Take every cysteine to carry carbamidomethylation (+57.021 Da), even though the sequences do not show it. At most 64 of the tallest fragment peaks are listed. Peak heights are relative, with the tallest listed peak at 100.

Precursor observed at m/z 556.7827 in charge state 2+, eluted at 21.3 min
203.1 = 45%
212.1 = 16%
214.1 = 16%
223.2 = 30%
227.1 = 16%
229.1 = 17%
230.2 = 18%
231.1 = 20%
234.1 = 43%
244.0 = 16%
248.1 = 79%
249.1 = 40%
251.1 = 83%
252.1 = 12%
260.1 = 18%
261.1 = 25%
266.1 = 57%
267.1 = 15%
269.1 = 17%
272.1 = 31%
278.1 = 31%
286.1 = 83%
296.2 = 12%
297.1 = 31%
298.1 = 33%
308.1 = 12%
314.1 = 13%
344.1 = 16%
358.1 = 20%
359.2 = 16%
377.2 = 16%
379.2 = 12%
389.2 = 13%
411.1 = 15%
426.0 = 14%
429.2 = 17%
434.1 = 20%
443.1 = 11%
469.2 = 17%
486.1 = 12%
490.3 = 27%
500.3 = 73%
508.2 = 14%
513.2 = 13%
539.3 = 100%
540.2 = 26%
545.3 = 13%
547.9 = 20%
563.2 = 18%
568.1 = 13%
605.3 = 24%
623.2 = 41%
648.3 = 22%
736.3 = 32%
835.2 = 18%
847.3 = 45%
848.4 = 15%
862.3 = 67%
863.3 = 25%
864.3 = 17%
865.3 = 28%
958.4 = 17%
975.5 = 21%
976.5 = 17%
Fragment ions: y2-NH3 = 231.1; y2 = 248.1; b2 = 266.1; y3 = 377.2; b3 = 379.2; y4 = 490.3; b4 = 508.2; precursor-H2O++ = 547.9; y5 = 605.3; b5 = 623.2; b6 = 736.3; y7 = 847.3; y7 iso1 = 848.4; b7 = 865.3; y8-NH3 = 958.4; y8 = 975.5
Suggested sequence: HQLEDLETK, probability 0.99
Elemental formula: C47H77N13O18 | Matched intensity: 27% | From protein: Major cardiolipin synthase ClsA (clsA, P71040) | Position in protein: 80-88 | Protein's organism: Bacillus subtilis | Precursor neutral mass: 1111.551 Da

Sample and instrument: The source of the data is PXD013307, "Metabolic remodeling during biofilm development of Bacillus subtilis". The sample analysed here came from Bacillus subtilis subsp. subtilis NCIB 3610 = ATCC 6051 = DSM 10. Recorded for this sample: strain: NCIB 3610; material: pellicle biofilm cells; time: 28 h. enzyme=trypsin. Which fragmentation method? HCD. Fragments were measured at unit resolution, so match them within 0.5 m/z.